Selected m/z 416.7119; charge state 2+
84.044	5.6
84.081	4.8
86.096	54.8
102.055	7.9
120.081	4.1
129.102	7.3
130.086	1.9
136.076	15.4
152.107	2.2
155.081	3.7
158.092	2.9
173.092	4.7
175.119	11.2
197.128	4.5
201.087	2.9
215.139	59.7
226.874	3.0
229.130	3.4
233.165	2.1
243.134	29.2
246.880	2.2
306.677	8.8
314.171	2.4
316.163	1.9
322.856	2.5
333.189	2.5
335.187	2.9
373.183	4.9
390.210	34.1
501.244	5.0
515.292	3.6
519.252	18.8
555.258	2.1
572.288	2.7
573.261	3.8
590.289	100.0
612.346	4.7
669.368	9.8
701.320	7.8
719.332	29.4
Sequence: LEAEGSAR
Assignment confidence: 99%
Chemical formula: C33H57N11O14
Error: +0.7 ppm
Share of listed intensity explained: 82%
Backbone bonds with an ion: 6 of 7
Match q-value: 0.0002
Species: Pisum sativum
Fragment ions:
  84.044 immonium E-H2O
  86.096 immonium L/I
  102.055 immonium E
  158.092 y(1)-NH3
  173.092 internal EA-CO
  175.119 y(1)
  201.087 internal EA
  215.139 a(2)
  229.130 y(2)-NH3
  243.134 b(2)
  314.171 b(3)
  316.163 y(3)-NH3
  333.189 y(3)
  373.183 y(4)-NH3
  390.210 y(4)
  501.244 y(5)-H2O
  519.252 y(5)
  573.261 y(6)-NH3
  590.289 y(6)
  701.320 y(7)-H2O
  719.332 y(7)

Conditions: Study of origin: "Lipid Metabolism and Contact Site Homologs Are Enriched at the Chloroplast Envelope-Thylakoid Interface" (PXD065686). Sample source (organism): Lathyrus oleraceus. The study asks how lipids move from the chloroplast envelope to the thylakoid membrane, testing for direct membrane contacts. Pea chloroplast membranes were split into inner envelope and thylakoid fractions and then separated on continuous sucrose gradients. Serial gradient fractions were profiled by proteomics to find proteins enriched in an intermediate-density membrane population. Digestion enzyme: trypsin. Spectra were acquired on Orbitrap Eclipse.